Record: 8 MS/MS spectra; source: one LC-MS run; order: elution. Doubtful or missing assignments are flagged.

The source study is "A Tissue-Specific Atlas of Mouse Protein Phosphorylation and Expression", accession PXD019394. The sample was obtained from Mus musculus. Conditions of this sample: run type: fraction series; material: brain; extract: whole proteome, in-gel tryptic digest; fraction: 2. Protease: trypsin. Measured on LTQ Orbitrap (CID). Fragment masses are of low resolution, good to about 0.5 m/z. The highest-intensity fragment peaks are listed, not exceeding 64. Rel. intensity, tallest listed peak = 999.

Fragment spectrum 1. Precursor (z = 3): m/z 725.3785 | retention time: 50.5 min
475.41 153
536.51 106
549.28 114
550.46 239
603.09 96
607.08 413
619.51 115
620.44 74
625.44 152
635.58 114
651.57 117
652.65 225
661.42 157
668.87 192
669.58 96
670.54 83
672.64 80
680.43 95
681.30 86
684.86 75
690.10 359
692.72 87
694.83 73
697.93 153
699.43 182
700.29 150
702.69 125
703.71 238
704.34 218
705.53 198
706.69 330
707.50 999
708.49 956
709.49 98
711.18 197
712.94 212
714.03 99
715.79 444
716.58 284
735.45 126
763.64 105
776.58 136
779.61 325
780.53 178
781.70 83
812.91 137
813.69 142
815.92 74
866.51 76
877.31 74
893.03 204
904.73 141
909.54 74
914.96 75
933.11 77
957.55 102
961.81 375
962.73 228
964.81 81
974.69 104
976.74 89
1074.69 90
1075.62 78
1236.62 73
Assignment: HIDQQIHGGLLGGAAGVGM[+15.9949]LGR picked at isotope +1 0.35; or HIDQQ[+0.9840]IHGGLLGGAAGVGM[+15.9949]LGR 0.30; or HIDQ[+0.9840]QIHGGLLGGAAGVGM[+15.9949]LGR 0.25
Species: Mus musculus
Fragment ions, taking the likeliest candidate: [(549.28, "y5"), (550.46, "b10^2"), (607.08, "b11^2"), (635.58, "b12^2"), (651.57, "y15^2"), (699.43, "b14^2"), (735.45, "b6"), (763.64, "b16^2"), (776.58, "y17^2 or y8"), (812.91, "b17^2"), (904.73, "y19^2"), (914.96, "b19^2"), (961.81, "y20^2"), (1074.69, "y12"), (1075.62, "y12 isotope")]

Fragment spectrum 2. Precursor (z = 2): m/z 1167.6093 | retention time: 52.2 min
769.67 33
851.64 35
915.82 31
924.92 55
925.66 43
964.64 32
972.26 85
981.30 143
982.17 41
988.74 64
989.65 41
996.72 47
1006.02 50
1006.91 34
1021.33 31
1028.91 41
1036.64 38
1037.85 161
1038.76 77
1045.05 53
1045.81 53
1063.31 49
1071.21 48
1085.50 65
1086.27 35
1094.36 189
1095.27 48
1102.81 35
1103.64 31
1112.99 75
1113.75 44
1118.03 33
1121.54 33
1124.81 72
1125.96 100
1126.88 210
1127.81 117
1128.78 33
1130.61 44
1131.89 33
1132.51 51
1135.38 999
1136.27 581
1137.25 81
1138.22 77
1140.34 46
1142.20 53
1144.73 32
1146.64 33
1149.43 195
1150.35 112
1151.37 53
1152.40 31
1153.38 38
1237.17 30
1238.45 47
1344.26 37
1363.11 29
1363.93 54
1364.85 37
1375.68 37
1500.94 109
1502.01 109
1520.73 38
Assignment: M[+15.9949]PLATSTDHGHN[+0.9840]LQTVQLLIK 0.40; or M[+15.9949]PLATSTDHGHNLQ[+0.9840]TVQLLIK 0.15
The doubt is over which residue is modified.
Fragment ions, taking the likeliest candidate: [(1037.85, "y9-H2O or b19^2"), (1094.36, "y20^2"), (1146.64, "b11-H2O"), (1375.68, "b13-NH3"), (1520.73, "b14")]

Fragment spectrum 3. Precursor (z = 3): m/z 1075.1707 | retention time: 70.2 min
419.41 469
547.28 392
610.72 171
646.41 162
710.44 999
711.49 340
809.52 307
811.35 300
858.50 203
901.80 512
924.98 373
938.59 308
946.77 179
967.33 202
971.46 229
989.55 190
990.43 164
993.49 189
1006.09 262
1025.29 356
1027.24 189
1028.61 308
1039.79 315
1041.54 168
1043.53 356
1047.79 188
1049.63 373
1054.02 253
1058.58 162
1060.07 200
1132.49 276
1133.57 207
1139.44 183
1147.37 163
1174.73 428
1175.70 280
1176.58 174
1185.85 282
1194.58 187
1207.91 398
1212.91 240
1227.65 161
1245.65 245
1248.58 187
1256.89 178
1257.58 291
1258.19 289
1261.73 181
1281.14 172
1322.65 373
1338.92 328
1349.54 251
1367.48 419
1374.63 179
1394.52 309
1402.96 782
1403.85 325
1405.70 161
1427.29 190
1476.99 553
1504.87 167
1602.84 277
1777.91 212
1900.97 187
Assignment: VAEDLESEGLMAEEVQAVQQQEVYGAM[+15.9949]PR picked at isotope +1 0.80; or VAEDLESEGLMAEEVQ[+0.9840]AVQQQEVYGAM[+15.9949]PR 0.10
The 1 Da shift has two readings: isotope or deamidation.
Species: Mus musculus
Fragment ions, taking the likeliest candidate: [(419.41, "y3"), (547.28, "y5"), (710.44, "y6"), (711.49, "y6 isotope"), (809.52, "y7"), (811.35, "y14^2"), (901.80, "b17^2"), (924.98, "y16^2"), (938.59, "y8"), (989.55, "y17^2"), (1006.09, "b19-H2O^2"), (1025.29, "y18^2"), (1043.53, "b10"), (1147.37, "y20^2"), (1174.73, "b11"), (1194.58, "y10"), (1207.91, "b22^2"), (1227.65, "b12-H2O"), (1245.65, "b12"), (1257.58, "b23^2"), (1322.65, "y11"), (1338.92, "b24^2"), (1367.48, "b25^2"), (1374.63, "b13"), (1402.96, "b26^2"), (1602.84, "b15"), (1900.97, "b18")]

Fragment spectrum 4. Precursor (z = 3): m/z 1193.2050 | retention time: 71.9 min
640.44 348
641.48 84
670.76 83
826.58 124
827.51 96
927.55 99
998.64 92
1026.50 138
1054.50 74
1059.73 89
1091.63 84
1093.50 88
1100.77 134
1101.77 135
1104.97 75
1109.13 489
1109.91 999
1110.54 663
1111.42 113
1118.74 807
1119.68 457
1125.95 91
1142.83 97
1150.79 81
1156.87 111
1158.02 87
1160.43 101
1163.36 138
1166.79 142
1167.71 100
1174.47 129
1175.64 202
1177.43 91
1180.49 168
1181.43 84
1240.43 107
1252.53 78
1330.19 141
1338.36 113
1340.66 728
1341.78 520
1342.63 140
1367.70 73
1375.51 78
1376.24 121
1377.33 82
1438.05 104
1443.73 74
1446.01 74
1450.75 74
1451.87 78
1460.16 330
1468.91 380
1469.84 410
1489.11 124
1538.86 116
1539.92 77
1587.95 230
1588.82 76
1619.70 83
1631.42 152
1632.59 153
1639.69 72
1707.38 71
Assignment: DGQNWTSLYTHVDDC[+57.0215]SLN[+0.9840]EPGSTATWPLDPAK picked at isotope +1 0.80; or DGQNWTSLYTHVDDC[+57.0215]SLNEPGSTATWPLDPAK picked at isotope +2 0.05
The 1 Da shift has two readings: isotope or deamidation.
Species: Mus musculus
Fragment ions, taking the likeliest candidate: [(640.44, "y6"), (641.48, "y6 isotope"), (826.58, "y7"), (927.55, "y8"), (998.64, "y9"), (1054.50, "b18^2"), (1118.74, "b19^2"), (1338.36, "y24^2"), (1340.66, "y13"), (1341.78, "y13 isotope"), (1376.24, "b25^2"), (1438.05, "y26^2"), (1451.87, "y14-H2O"), (1460.16, "b26-H2O^2"), (1468.91, "b26^2"), (1469.84, "y14"), (1489.11, "y27^2")]

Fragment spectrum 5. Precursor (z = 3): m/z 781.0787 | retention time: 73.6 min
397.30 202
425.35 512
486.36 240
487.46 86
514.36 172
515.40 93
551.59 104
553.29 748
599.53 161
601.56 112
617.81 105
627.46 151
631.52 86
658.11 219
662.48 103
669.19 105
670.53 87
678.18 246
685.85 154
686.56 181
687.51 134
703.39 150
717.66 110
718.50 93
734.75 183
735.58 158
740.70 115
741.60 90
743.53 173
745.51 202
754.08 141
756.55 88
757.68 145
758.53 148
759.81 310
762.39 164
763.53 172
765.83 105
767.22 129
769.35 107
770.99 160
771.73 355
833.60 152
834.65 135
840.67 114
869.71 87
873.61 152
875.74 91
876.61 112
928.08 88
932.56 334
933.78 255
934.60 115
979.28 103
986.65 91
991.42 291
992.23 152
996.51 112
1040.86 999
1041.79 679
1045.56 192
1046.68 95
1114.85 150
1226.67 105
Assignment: IM[+15.9949]VDDAIVIKDDYFSLPITR picked at isotope +1 0.99
Molecular formula: C106H170N24O33S | Matched intensity: 28% | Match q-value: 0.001 | Species: Mus musculus | Stretches of unproven order: I1-M2, D4-A6, I7-V8, P17-R20
Fragment ions: [(486.36, "y4"), (487.46, "y4 isotope"), (599.53, "y5"), (678.18, "y11^2"), (686.56, "y6"), (734.75, "y12^2"), (756.55, "b7-H2O"), (833.60, "y7"), (840.67, "y14^2"), (873.61, "b8"), (928.08, "b16^2"), (986.65, "b9"), (991.42, "y17^2"), (996.51, "y8"), (1040.86, "y18^2"), (1226.67, "y10")]

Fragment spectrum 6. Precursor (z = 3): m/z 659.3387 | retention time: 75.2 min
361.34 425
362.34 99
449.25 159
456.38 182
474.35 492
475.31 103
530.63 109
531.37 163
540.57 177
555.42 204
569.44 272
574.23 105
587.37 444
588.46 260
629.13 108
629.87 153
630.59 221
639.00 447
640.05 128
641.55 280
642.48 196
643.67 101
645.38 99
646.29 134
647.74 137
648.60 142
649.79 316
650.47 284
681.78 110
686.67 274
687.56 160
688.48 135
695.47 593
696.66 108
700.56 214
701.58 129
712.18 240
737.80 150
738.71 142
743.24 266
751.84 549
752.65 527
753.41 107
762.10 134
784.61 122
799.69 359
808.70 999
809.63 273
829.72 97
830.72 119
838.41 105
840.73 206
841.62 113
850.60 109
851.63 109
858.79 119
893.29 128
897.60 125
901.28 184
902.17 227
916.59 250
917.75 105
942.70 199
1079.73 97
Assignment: TFHDPN[+0.9840]AIYSELILWR 0.80
Fragment ions: [(361.34, "y2"), (362.34, "y2 isotope"), (449.25, "b8^2"), (456.38, "y3-H2O"), (474.35, "y3"), (475.31, "y3 isotope"), (540.57, "y8^2"), (569.44, "y4-H2O"), (574.23, "b10^2"), (587.37, "y4"), (639.00, "b11^2"), (695.47, "b12^2"), (700.56, "y5"), (751.84, "b13^2"), (799.69, "b14-H2O^2"), (808.70, "b14^2"), (916.59, "y7"), (917.75, "y7 isotope"), (1079.73, "y8")]

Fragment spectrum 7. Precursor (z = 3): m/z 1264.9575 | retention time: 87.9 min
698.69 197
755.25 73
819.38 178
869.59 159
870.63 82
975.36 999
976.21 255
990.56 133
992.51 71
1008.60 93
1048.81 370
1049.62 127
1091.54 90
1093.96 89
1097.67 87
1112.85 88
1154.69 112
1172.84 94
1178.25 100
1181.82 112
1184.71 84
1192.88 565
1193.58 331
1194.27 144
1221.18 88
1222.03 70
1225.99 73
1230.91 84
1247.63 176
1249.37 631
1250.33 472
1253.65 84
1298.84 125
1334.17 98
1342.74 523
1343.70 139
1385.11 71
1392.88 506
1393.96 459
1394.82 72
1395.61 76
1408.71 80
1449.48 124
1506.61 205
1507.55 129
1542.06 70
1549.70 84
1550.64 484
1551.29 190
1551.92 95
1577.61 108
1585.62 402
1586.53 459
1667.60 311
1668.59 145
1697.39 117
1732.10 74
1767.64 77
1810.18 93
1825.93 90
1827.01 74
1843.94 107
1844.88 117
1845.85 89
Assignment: EMAQYASNITSVLC[+57.0215]QFPSQQIAN[+0.9840]ILDSHAATLNR 0.50; or EMAQYASNITSVLC[+57.0215]QFPSQQ[+0.9840]IANILDSHAATLNR 0.20; or EMAQYASNITSVLC[+57.0215]QFPSQQIANILDSHAATLN[+0.9840]R 0.05; or EMAQYASNITSVLC[+57.0215]QFPSQ[+0.9840]QIANILDSHAATLNR 0.05
The doubt is over which residue is modified.
Species: Mus musculus
Fragment ions, taking the likeliest candidate: [(755.25, "y14^2"), (819.38, "y15^2"), (869.59, "y8"), (870.63, "y8 isotope"), (975.36, "y18^2"), (990.56, "b9-H2O"), (1008.60, "b9"), (1048.81, "y19^2"), (1091.54, "b10-H2O"), (1097.67, "y10"), (1154.69, "y31^3"), (1192.88, "y21^2"), (1249.37, "y22^2"), (1342.74, "y24^2"), (1392.88, "y25^2"), (1408.71, "b13"), (1506.61, "b27^2 or y27^2"), (1550.64, "y28^2 or b14-H2O"), (1585.62, "y29^2"), (1667.60, "y30^2"), (1810.18, "b33^2"), (1825.93, "b16-H2O"), (1827.01, "b16-H2O isotope"), (1843.94, "b16"), (1844.88, "b16 isotope")]

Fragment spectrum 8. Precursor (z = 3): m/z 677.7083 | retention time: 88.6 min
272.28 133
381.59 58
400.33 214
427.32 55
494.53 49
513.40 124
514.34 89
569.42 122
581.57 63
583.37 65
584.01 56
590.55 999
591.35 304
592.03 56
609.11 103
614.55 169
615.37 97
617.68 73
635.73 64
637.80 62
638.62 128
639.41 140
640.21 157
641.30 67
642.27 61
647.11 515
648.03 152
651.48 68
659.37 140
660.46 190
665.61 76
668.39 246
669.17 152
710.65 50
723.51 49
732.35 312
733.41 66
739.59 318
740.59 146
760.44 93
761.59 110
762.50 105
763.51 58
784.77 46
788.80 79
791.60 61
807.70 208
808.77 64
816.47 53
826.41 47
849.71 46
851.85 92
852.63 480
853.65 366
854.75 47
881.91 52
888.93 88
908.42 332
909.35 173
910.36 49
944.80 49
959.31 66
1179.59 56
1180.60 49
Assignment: AALAELVALPC[+71.0371]FFTLQPR 0.75
Fragment ions: [(272.28, "y2"), (400.33, "y3"), (513.40, "y4"), (569.42, "b6"), (590.55, "y9^2"), (614.55, "y5"), (647.11, "y10^2"), (668.39, "b7"), (732.35, "y12^2"), (739.59, "b8"), (740.59, "b8 isotope"), (761.59, "y6"), (807.70, "b15-H2O^2"), (816.47, "b15^2"), (852.63, "b9"), (888.93, "y15^2"), (908.42, "y7"), (909.35, "y7 isotope"), (1179.59, "y9"), (1180.60, "y9 isotope")]